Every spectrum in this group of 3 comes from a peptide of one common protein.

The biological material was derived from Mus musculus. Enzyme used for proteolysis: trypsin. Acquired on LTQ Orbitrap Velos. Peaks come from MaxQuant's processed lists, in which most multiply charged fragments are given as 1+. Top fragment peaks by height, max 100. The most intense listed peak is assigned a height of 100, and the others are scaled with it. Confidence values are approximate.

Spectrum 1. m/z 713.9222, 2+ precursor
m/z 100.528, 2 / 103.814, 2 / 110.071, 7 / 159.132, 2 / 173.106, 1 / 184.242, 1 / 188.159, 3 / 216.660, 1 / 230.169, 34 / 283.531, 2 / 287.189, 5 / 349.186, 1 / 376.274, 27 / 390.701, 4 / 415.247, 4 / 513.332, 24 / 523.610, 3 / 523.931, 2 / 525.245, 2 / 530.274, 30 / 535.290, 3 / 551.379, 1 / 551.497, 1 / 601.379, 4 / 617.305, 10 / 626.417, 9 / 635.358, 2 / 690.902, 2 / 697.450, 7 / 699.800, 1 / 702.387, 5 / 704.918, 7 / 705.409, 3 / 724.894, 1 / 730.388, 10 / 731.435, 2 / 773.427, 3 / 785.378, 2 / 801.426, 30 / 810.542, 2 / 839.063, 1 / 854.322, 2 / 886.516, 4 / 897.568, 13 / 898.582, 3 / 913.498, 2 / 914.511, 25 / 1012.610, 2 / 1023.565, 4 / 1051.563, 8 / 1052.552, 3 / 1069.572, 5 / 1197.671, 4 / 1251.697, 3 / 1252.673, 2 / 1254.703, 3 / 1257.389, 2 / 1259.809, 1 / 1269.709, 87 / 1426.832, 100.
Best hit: [+229.1629]-GQN[+0.9840]SLALHK[+229.1629]
Confidence in the match: 99%
Peak annotations: y1 at 376.274; y2 at 513.332; y3 at 626.417; y4 at 697.450; y5 at 810.542; y6 at 897.568; b1 at 287.189; b2 at 415.247; b3 at 530.274; b4 at 617.305; b5 at 730.388; b6 at 801.426; b7 at 914.511; b8 at 1051.563; a6 at 773.427; a7 at 886.516; a8 at 1023.565; prec-H2O^2 at 704.918; prec-NH3^2 at 705.409; prec at 1426.832; imm. H at 110.071; tag ion at 230.169

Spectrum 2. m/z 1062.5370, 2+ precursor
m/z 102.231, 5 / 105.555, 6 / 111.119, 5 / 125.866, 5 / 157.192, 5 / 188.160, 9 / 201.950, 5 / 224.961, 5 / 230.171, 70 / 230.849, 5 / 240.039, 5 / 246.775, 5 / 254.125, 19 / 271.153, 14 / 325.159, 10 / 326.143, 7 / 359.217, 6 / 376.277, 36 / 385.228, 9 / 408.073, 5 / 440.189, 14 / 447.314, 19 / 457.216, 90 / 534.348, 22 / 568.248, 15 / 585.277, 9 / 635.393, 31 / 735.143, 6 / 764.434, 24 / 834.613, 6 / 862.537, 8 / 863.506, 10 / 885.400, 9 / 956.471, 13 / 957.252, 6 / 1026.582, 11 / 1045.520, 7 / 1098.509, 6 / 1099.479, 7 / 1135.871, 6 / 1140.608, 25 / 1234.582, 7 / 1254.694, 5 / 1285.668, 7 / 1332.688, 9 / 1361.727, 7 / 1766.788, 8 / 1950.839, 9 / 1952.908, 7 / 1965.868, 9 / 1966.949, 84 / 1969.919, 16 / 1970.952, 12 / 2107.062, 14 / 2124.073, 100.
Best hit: NRADQWNVNYVETSAK[+229.1629]
Confidence in the match: 99%
Peak annotations: y1 at 376.277; y2 at 447.314; y3 at 534.348; y4 at 635.393; y5 at 764.434; y6 at 863.506; y7 at 1026.582; y8 at 1140.608; b2 at 271.153; b4 at 457.216; b5 at 585.277; b7 at 885.400; b9 at 1098.509; b2-NH3 at 254.125; b3-NH3 at 325.159; b4-NH3 at 440.189; b5-NH3 at 568.248; prec at 2124.073; tag ion at 230.171

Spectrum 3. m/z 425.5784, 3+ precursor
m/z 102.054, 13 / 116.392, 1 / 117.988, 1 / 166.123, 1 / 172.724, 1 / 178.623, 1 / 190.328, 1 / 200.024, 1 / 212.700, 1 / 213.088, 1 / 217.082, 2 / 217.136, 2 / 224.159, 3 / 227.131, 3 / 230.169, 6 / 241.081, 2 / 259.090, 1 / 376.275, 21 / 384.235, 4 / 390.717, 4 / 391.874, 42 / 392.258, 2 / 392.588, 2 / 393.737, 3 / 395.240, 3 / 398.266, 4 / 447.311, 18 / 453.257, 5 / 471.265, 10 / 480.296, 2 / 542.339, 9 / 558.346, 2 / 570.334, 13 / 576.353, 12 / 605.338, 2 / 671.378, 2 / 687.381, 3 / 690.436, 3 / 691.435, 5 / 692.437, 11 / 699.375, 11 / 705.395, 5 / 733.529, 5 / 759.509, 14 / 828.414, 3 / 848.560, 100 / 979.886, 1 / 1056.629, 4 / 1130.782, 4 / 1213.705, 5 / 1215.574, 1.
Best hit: RQVSVEEAK[+229.1629]
Confidence in the match: 99%
Peak annotations: y1 at 376.275; y2 at 447.311; y2^2 at 224.159; y3 at 576.353; y4 at 705.395; b3 at 384.235; b4 at 471.265; b5 at 570.334; b6 at 699.375; b7 at 828.414; y3-H2O at 558.346; y4-H2O at 687.381; b4-H2O at 453.257; b4-H2O^2 at 227.131; a5 at 542.339; a6 at 671.378; imm. E at 102.054; tag ion at 230.169

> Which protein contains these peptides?
Ras-related protein Ral-A (Rala, P63321).

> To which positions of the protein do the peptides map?
GQNSLALHK (8-16), RQVSVEEAK (135-143), NRADQWNVNYVETSAK (144-159).

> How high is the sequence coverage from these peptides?
Residues covered: 34; residues in the protein: 206; coverage: 17%.